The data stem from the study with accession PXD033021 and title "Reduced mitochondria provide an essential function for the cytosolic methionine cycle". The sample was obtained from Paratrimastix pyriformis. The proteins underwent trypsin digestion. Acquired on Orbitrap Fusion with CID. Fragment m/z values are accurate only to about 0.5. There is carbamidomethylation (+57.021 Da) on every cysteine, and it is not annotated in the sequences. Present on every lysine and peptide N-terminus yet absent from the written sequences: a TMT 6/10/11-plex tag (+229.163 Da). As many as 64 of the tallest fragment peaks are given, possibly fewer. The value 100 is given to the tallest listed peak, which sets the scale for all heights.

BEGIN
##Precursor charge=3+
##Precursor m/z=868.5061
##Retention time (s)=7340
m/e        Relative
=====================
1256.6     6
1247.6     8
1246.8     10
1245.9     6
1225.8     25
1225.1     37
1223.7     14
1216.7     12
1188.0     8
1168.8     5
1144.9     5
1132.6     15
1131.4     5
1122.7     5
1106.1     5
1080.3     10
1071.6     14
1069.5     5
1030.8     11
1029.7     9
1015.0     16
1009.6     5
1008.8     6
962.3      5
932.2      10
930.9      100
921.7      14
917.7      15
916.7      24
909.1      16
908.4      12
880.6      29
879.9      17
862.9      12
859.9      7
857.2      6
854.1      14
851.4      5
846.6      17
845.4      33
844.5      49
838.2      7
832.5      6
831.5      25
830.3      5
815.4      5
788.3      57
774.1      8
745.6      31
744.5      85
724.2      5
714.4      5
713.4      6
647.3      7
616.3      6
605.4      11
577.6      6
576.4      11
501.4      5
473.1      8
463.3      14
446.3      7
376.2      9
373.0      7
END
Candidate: SEVALRPMLGYQLATPALSK
Reliability: secure, 99%
Mods: only the fixed ones; Elemental formula: C112[13C]8H201N27[15N]2O32S; Calculated monoisotopic mass: 2602.4922 Da; Precursor error: +1.6 ppm; Share of listed intensity explained: 51%; Backbone bonds with an ion: 11 of 19; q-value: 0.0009; From protein: Narbonolide/10-deoxymethynolide synthase PikA1 (PAPYR_8948, A0ABQ8U9J5); Position in protein: 14924-14943; Organism: Paratrimastix pyriformis
Fragment assignments:
  930.9 b15++
  744.5 y5
  788.3 b12++
  844.5 b13++
  745.6 y5 13C
  916.7 y7
  879.9 b14++
  1015.0 b17++
  917.7 y7 13C
  921.7 b15-H2O++
  463.3 y2
  862.9 precursor-H2O+++
  576.4 y3
  1029.7 y8
  376.2 y1
  859.9 y14++
  373.0 y5++
  647.3 y4
  616.3 b4
  724.2 b11++